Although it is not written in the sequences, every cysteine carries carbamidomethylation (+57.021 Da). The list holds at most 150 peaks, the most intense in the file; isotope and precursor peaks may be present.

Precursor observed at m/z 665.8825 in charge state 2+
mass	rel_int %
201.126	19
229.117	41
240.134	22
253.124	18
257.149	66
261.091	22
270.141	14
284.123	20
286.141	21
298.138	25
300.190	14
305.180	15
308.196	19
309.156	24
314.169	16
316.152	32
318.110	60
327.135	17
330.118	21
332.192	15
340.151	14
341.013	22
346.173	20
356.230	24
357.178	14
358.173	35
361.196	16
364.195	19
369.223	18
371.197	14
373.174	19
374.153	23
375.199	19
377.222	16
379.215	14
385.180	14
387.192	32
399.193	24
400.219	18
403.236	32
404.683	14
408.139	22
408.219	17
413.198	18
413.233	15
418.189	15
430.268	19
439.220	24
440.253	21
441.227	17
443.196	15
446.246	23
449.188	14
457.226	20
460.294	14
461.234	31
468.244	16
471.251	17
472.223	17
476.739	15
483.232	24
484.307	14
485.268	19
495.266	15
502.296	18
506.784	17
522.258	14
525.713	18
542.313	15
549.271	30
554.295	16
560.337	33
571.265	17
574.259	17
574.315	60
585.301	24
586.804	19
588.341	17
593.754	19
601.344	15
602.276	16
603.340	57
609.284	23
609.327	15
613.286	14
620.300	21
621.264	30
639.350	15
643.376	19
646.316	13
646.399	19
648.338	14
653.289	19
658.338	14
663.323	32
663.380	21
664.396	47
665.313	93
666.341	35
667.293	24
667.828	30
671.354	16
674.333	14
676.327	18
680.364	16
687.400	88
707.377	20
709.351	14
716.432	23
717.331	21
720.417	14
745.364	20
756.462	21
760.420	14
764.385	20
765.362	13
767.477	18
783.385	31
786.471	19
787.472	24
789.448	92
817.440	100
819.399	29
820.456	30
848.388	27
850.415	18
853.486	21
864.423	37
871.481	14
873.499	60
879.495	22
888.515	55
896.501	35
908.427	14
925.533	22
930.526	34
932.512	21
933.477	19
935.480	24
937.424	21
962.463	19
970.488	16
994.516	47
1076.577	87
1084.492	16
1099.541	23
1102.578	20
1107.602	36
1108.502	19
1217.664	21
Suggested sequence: LGSSLSVILENAK, 0.90
Modified residues: none; Calculated mass: 1329.7504 Da; Error: +0.0 ppm; Neutral mass: 1329.750 Da; Residues the ladder does not order: G2-L5, N11-K13
Fragment ions:
687.400,y6+
873.499,y8+
574.315,y5+
461.234,y4+
240.134,b3-H2O+
440.253,b5-H2O+
1217.664,y12+
786.471,y7+
201.126,y2-NH3+
332.192,y3+

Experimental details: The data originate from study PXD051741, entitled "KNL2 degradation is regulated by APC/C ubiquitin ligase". The biological source of the sample is Arabidopsis thaliana. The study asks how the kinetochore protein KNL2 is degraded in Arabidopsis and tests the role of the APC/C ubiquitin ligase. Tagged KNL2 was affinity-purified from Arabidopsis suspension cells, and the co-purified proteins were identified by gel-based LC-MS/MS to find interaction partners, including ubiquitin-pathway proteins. The protease used was trypsin. Instrument = maXis.